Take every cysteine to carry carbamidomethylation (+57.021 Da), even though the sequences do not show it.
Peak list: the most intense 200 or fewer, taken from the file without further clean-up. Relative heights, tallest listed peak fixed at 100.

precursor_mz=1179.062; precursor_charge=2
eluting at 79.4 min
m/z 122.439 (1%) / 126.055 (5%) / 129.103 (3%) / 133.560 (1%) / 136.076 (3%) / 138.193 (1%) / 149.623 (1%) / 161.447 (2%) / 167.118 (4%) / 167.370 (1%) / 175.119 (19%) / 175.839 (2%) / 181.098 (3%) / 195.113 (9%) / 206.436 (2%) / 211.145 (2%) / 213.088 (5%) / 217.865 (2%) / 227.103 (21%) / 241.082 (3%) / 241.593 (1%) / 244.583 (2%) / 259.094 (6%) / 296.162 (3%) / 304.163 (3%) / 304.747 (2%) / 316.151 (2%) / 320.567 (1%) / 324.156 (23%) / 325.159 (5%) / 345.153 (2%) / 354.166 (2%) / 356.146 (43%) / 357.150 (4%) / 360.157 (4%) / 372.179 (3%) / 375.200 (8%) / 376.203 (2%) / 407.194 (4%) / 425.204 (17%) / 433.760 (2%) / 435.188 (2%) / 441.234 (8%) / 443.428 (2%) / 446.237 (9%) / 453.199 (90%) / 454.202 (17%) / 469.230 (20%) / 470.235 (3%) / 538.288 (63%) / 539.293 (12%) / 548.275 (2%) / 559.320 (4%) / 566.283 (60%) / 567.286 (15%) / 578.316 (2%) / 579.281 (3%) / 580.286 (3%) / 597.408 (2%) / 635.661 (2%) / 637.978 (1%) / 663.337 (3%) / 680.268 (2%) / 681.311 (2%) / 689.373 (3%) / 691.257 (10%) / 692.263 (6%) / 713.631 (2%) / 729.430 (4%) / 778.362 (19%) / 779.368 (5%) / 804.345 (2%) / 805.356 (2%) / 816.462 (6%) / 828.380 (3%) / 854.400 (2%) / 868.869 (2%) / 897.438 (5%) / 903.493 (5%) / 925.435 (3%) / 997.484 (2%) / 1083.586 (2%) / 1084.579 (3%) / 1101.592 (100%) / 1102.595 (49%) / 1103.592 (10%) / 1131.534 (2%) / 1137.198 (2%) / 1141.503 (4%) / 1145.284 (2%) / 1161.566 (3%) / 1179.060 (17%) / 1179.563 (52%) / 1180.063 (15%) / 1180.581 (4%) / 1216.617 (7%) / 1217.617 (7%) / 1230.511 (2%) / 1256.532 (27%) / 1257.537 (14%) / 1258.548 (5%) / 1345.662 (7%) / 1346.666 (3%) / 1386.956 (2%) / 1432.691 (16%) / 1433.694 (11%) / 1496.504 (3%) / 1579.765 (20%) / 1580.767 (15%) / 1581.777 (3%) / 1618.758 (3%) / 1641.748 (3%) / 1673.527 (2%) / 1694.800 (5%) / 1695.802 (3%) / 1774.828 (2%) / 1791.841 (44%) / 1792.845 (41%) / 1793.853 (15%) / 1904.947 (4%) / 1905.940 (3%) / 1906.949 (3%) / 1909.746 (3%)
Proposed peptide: PPEELPDFSEDPTSSGLLAAER
Confidence in the match: 0.99
Molecular formula: C102H157N25O39; Calculated monoisotopic mass: 2356.1071 Da; Share of listed intensity explained: 85%; Protein: Peripheral plasma membrane protein CASK (CASK, O14936); Location: 324-345; Taxon: Homo sapiens; Stretches of unproven order: P12-T13, G16-L17
Identified fragments: 1101.592 = y11, 453.199 = b4, 538.288 = a5, 566.283 = b5, 1102.595 = y11 13C, 1791.841 = y17, 356.146 = internal PEE, 1792.845 = y17 13C, 1256.532 = b11, 324.156 = b3, 227.103 = internal PE, 1579.765 = y15, 469.230 = internal PEEL, 778.362 = b7, 175.119 = y1, 425.204 = a4, 1179.060 = prec²⁺, 454.202 = b4 13C, 1432.691 = y14, 1793.853 = y17 13C2, 567.286 = b5 13C, 1580.767 = y15 13C, 1257.537 = b11 13C, 539.293 = a5 13C, 1433.694 = y14 13C, 1103.592 = y11 13C2, 691.257 = internal PDFSED, 446.237 = y4, 195.113 = b2, 375.200 = y3, 1216.617 = y12, 1217.617 = y12 13C, 1345.662 = y13, 816.462 = y8, 259.094 = internal EE, 692.263 = internal PDFSED 13C, 1258.548 = b11 13C2, 213.088 = internal PD, 903.493 = y9, 779.368 = b7 13C, 1694.800 = y16, 897.438 = a8, 325.159 = b3 13C, 1904.947 = y18, 559.320 = y5, 360.157 = internal PDF, 1141.503 = b10, 729.430 = y7, 357.150 = internal PEE 13C, 167.118 = a2, 1695.802 = y16 13C, 1581.777 = y15 13C2, 372.179 = internal EEL, 241.082 = internal EE-H2O, 296.162 = a3, 1906.949 = y18 13C2, 1346.666 = y13 13C, 470.235 = internal PEEL 13C, 925.435 = b8, 1905.940 = y18 13C, 663.337 = b6, 304.163 = y2, 1083.586 = y11-H2O, 435.188 = b4-H2O, 1774.828 = y17-NH3, 681.311 = internal PEELPD, 376.203 = y3 13C, 211.145 = internal LP, 354.166 = internal EEL-H2O, 548.275 = b5-H2O

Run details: Sample origin: Homo sapiens. Sample details: clinical group: histologically normal; time: fetal; material: brain; extract: basic reversed-phase peptide fractionation; method: basic reversed-phase fractionation, LTQ Orbitrap Elite; fraction: 07. Fragmentation: HCD.